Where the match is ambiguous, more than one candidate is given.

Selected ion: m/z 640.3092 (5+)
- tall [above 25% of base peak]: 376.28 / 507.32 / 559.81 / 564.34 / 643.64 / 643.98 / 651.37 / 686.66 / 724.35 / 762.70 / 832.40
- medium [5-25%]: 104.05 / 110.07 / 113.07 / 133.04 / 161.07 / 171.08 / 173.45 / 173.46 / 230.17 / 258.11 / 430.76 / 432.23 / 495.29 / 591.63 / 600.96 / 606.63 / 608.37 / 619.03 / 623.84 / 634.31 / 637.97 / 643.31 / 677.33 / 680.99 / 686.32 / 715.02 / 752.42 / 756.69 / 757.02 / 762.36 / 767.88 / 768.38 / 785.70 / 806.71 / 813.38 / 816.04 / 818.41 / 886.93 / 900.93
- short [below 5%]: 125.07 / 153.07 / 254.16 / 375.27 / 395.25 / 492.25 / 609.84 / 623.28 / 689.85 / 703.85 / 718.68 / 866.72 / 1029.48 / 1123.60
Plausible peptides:
  (tmt)-SDK(tmt)AEEQC(cam)QEHQELDC(cam)TSGMK(tmt): 99%
Chemical formula: C121[13C]12H216N33[15N]3O48S3
Precursor mass error: +1.6 ppm
Species: Homo sapiens
Observed mass: 3196.510 Da
Annotated peaks: 564.34 (y3); 376.28 (y1); 762.70 (b15+++); 686.66 (b13+++); 651.37 (y4); 643.98 (b12+++ isotope); 507.32 (y2); 832.40 (b10++); 643.64 (b12+++); 724.35 (b14+++); 559.81 (b6++); 600.96 (b11+++); 900.93 (b11++); 133.04 (C(cam) immonium); 623.84 (b7++); 230.17 (cleaved tag); 768.38 (b9++ isotope); 495.29 (b5++); 767.88 (b9++); 104.05 (M immonium); 110.07 (H immonium); 752.42 (y5); 816.04 (b16+++); 430.76 (b4++); 258.11 (internal EQ); 432.23 (b2); 703.85 (b8++); 1029.48 (b13++); 395.25 (b3++); 254.16 (y2++)

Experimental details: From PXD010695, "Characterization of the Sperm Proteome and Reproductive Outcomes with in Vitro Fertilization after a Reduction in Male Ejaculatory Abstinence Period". The sample was prepared from Homo sapiens. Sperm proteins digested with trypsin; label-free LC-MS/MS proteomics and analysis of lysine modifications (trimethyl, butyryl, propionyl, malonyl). Recorded for this sample: material: sperm from semen; clinical group: normal. Proteins were subjected to digestion with trypsin. Fragmentation was carried out by HCD, with Orbitrap Fusion as the instrument.